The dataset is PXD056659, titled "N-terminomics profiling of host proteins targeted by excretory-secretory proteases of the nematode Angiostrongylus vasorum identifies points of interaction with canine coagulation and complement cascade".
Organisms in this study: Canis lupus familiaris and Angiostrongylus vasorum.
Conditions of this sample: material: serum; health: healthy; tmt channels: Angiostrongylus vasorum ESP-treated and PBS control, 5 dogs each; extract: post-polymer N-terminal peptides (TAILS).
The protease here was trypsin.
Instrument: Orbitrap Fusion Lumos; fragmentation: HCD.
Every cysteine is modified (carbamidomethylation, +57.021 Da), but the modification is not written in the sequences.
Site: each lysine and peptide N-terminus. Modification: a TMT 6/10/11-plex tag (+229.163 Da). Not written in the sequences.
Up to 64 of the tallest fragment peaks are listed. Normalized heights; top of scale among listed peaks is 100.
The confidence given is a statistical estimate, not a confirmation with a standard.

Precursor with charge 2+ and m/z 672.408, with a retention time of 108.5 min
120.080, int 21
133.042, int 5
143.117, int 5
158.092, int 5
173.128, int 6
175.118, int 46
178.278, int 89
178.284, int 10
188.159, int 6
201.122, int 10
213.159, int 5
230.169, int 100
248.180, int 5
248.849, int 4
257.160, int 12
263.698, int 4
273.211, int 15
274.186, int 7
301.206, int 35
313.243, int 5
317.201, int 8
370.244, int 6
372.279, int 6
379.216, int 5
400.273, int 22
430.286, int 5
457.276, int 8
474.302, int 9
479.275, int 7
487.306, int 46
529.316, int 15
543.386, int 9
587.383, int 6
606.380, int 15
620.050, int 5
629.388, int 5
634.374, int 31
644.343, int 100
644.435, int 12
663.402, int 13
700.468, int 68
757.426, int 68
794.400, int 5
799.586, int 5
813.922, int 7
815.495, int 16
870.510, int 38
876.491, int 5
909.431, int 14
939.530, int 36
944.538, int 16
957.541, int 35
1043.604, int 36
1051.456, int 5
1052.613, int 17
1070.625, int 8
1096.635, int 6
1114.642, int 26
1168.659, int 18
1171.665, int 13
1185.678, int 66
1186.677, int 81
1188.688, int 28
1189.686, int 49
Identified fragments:
m/z 230.169: tag ion
m/z 644.343: b4
m/z 700.468: y6
m/z 757.426: b5
m/z 175.118: y1
m/z 870.510: b6
m/z 939.530: b7-H2O
m/z 1043.604: y9
m/z 957.541: b7
m/z 301.206: b1
m/z 400.273: b2
m/z 1052.613: b8-H2O
m/z 944.538: y8
m/z 815.495: y7
m/z 529.316: b3
m/z 273.211: a1
m/z 663.402: parent-H2O(2+)
m/z 257.160: y2-NH3
m/z 201.122: internal IS
m/z 474.302: y4
m/z 457.276: y4-NH3
m/z 1070.625: b8
m/z 274.186: y2
m/z 173.128: internal IS-CO
m/z 372.279: a2
m/z 587.383: y5
m/z 370.244: y3-NH3
m/z 158.092: y1-NH3
m/z 213.159: internal LV
Matches:
1) AVEDIISLVR, probability 99%
PTMs: only the fixed ones
Formula: C57[13C]4H107N14[15N]O18
Monoisotopic mass: 1342.8023 Da
Intensity explained: 55%
Bond coverage: 9 of 9
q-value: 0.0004
Measured neutral mass: 1342.801 Da
Termini: one end was not made by the enzyme